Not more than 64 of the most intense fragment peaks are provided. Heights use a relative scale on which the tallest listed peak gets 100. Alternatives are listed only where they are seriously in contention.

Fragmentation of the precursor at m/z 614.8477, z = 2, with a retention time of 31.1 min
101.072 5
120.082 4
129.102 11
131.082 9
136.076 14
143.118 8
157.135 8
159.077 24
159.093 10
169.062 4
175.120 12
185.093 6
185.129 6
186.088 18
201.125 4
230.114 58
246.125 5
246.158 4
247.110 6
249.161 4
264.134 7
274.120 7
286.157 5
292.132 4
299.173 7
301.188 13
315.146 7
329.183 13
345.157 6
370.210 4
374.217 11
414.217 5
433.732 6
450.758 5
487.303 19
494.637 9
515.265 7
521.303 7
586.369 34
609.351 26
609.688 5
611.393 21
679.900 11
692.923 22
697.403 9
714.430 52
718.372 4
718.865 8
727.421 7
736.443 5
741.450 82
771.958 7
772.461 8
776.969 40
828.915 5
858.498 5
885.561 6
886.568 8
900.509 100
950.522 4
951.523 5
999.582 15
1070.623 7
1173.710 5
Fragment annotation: 175.120 -> y1 +R, 246.158 -> y2 +A, 374.217 -> y3 +Q, 487.303 -> y4 +I, 586.369 -> y5 +V, 714.430 -> y6 +Q, 900.509 -> y7 +W, 450.758 -> y7^2+, 999.582 -> y8 +V, 1070.623 -> y9 +A, 159.077 -> b2 +SA, 230.114 -> b3 +A, 329.183 -> b4 +V, 515.265 -> b5 +W, 697.403 -> y6-NH3, 131.082 -> a2, 301.188 -> a4, 286.157 -> int(VW), 315.146 -> int(WQ), 414.217 -> int(VWQ), 101.072 -> imm Q, 159.093 -> imm W
Possible identities:
1. SAAVWQVIQAR (confidence 99%)
Mods: none
Molecular formula: C55H89N17O15
Explained intensity: 49%
Bond coverage: 9 of 10
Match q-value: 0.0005
Neutral mass: 1227.681 Da
Residues the ladder does not order: S1-A2

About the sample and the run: The sample originates from Desulfofundulus sp. TPOSR. Experimental condition: strain: TPOSR (DSM 110707); genome: GCF_011393055.1; material: cells; treatment: lactate (20 mM) as electron donor; time: mid-exponential phase. Digestion: trypsin. Data were collected with HCD fragmentation on Orbitrap Exploris 480.